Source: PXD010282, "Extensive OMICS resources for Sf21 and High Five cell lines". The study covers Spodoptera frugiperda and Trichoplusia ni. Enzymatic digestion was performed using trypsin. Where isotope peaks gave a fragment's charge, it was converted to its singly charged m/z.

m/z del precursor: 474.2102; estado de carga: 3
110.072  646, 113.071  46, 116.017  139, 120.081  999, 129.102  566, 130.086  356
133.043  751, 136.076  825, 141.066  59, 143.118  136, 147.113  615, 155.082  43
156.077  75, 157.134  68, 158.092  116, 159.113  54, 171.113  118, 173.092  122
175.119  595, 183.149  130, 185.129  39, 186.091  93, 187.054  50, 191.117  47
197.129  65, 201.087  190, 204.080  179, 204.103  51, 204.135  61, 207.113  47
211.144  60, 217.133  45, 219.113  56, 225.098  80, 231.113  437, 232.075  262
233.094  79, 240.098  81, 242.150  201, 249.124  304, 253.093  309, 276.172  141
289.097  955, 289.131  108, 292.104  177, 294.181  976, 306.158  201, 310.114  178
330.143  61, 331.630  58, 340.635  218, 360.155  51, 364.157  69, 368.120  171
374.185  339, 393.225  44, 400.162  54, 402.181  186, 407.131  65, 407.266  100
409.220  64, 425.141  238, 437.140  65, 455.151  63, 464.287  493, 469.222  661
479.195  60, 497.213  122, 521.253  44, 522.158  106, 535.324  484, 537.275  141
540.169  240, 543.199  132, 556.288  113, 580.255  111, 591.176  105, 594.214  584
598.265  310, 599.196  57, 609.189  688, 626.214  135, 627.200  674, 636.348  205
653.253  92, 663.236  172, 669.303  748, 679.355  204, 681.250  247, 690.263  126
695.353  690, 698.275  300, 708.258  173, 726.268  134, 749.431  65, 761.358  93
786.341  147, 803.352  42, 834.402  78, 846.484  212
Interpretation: GDHDDSVC[Carbamidomethyl]AGIFK
Match probability: 99%
Other contenders: none close
Elemental formula: C59H89N17O22S
Bonds covered: 10 of 12
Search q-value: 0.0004
Marked peaks: H immonium (110.072); F immonium (120.081); y1-H2O+ (129.102); y1-NH3+ (130.086); C(cam) immonium (133.043); y1+ (147.113); y3++ (204.135); int(AGI) (242.150); y2-H2O+ (276.172); int(C[Carbamidomethyl]AG) (289.097); b3-H2O+ (292.104); y2+ (294.181); b3+ (310.114); int(DHD) (368.120); int(C[Carbamidomethyl]AGI) (402.181); b4-H2O+ (407.131); y3+ (407.266); b4+ (425.141); int(HDDS) (455.151); y4+ (464.287); b5-H2O+ (522.158); y5+ (535.324); b5+ (540.169); b6-H2O+ (609.189); b6+ (627.200); y6+ (695.353); a7+ (698.275); b7-H2O+ (708.258); b7+ (726.268)